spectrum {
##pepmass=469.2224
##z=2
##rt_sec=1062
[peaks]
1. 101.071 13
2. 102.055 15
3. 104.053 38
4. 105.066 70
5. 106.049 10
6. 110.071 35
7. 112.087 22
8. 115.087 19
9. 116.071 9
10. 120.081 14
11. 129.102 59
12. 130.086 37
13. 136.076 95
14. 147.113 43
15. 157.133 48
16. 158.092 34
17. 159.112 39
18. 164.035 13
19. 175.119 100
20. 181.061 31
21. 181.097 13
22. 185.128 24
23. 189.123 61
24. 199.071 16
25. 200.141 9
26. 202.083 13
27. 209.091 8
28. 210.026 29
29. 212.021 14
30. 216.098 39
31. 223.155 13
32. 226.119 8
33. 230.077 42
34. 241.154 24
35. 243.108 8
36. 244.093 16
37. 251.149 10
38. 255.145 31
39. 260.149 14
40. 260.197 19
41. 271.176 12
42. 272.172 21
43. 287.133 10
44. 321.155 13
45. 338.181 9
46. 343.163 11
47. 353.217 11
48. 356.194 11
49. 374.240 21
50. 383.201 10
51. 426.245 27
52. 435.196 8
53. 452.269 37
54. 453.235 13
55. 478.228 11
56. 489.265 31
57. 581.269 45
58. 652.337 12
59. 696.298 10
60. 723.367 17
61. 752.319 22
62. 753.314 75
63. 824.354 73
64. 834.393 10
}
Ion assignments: {"y1": 175.119, "y2": 338.181, "y4": 581.269, "y5": 696.298, "y6": 753.314, "y7": 824.354, "b2": 185.128, "y1-NH3": 158.092, "y2-NH3": 321.155, "y3-NH3": 435.196, "a2": 157.133, "AGD internal": 244.093, "E immonium": 102.055, "R-NH3 immonium": 112.087, "Y immonium": 136.076}
Peptide call: IAGDENYR
Estimated probability: 99%
Also possible: -
Modifications: none
Theoretical neutral mass: 936.4301 Da
Share of listed intensity explained: 35%
Backbone bonds with an ion: 6 of 7
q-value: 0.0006
From protein: Karst, isoform E (kst, A8JNJ6)
Measured neutral mass: 936.430 Da

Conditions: The sample was sourced from Drosophila melanogaster. Sample conditions: extract: affinity pull-down. Proteolysis was carried out with trypsin. Mass spectrometer Q Exactive, fragmentation HCD.